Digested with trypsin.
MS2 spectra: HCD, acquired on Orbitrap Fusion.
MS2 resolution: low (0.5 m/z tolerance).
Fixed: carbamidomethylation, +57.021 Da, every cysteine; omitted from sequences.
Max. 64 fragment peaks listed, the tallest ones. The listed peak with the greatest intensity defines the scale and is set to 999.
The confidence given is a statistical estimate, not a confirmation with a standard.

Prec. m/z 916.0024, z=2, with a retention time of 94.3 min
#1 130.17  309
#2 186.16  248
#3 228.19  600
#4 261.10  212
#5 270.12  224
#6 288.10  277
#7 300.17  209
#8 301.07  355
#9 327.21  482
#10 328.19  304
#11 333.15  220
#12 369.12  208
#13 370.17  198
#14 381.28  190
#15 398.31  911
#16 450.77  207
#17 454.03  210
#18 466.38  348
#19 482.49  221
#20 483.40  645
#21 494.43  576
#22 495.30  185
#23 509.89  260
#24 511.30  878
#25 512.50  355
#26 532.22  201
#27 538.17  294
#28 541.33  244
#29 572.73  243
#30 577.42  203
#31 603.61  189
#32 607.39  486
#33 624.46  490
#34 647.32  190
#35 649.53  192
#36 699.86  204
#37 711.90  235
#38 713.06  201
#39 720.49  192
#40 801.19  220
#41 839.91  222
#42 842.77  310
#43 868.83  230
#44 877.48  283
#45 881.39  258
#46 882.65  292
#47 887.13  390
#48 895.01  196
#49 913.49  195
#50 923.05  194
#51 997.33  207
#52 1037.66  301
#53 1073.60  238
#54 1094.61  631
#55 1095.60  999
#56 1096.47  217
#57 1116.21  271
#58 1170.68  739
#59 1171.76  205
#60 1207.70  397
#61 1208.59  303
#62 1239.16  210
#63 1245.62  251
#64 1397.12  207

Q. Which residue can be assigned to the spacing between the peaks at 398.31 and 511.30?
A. The match is leucine or isoleucine (L/I): gap 112.99, residue mass 113.08.

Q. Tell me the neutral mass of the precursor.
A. Mass (neutral) 1829.990 Da, computed as (m/z − 1.00728) × 2.

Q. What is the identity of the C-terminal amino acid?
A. K, lysine.

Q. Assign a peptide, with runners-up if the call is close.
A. LNVALIIGGVSFADQDAK
Assignment confidence: 98%

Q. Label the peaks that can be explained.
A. 333.15 is y3 | 647.32 is y6 | 881.39 is y8 | 1094.61 is y11 | 1207.70 is y12 | 228.19 is b2 | 327.21 is b3 | 398.31 is b4 | 511.30 is b5 | 624.46 is b6 | 130.17 is y1-17 | 381.28 is b4-17 | 494.43 is b5-17 | 607.39 is b6-17 | 720.49 is b7-17 | 483.40 is a5 | 1037.66 is b11 or y10 | 495.30 is b5-17 isotope | 1208.59 is y12 isotope

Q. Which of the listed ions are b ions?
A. b2, b3, b4, b5 and b6.

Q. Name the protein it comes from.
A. DEAD-box ATP-dependent RNA helicase RhpA (KEC54_22425, A0AAX3WCS8), residues 101 to 118; it is shared, with other genes numbering 1.

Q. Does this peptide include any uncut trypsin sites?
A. None.